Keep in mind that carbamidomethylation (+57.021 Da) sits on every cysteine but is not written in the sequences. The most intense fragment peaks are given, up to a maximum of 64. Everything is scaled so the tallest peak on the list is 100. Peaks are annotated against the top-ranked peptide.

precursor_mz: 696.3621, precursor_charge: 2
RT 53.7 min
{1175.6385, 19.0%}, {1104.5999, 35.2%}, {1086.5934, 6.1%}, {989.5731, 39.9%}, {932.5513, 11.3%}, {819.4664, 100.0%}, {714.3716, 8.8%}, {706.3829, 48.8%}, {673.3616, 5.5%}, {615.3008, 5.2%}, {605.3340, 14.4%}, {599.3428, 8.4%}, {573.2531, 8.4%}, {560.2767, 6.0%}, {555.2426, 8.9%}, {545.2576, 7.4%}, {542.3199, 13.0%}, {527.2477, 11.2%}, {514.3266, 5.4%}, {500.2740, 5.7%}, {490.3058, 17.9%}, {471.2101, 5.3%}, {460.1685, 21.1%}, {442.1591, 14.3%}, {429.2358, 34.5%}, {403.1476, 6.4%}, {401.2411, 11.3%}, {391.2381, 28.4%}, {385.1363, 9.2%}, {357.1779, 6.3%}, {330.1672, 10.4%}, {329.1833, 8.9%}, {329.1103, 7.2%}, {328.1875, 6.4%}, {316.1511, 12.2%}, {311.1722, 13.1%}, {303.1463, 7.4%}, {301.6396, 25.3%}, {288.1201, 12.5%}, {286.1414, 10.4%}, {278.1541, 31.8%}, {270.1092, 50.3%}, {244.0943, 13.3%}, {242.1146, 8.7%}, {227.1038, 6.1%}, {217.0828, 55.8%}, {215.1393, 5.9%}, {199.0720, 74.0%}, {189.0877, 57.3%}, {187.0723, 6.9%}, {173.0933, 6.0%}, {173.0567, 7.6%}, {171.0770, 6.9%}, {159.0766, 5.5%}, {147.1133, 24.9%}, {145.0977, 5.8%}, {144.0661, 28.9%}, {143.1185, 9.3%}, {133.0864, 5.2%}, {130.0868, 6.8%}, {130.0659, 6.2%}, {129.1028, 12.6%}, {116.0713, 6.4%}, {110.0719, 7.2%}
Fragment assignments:
147.1133 y1 +K
278.1541 y2 +M
391.2381 y3 +I
490.3058 y4 +V
605.3340 y5 +D
706.3829 y6 +T
819.4664 y7 +L
932.5513 y8 +I
989.5731 y9 +G
1104.5999 y10 +D
1175.6385 y11 +A
217.0828 b2 +DT
288.1201 b3 +A
403.1476 b4 +D
460.1685 b5 +G
573.2531 b6 +I
129.1028 y1-H2O
130.0868 y1-NH3
1086.5934 y10-H2O
199.0720 b2-H2O
270.1092 b3-H2O
385.1363 b4-H2O
442.1591 b5-H2O
555.2426 b6-H2O
189.0877 a2
545.2576 a6
145.0977 internal TA-CO
159.0766 internal AD-CO
173.0567 internal DG
173.0933 internal TA
187.0723 internal AD
215.1393 internal LT
244.0943 internal ADG
286.1414 internal DGI
316.1511 internal TDV
328.1875 internal DVI
330.1672 internal LTD
357.1779 internal ADGI
429.2358 internal LTDV
Match: DTADGILTDVIMK
Estimated probability: 90%
PTMs: none; Formula: C59H102N14O22S; Theoretical neutral mass: 1390.7014 Da; Error: +5.9 ppm; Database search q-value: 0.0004; Protein match: Sushi repeat-containing protein SRPX (srpx.L, A0A974DMJ7); Residues: 201-213; Stretches of unproven order: D1-T2

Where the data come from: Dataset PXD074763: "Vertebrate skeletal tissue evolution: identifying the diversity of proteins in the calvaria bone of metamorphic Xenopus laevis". Taxonomy: Xenopus laevis. The study characterises the protein composition of calvaria (frontoparietal) bone from metamorphic Xenopus laevis tadpoles, to compare variation between sister proteins produced by gene duplication. Bone matrix proteins were extracted sequentially with guanidine (E1) and then EDTA (E2) and analysed by shotgun proteomics. Recorded for this sample: material: calvaria bone (frontoparietal); time: stage NF60 (metamorphic tadpole). Peptides were generated by digestion with trypsin. Data were collected with HCD fragmentation on Q Exactive HF-X.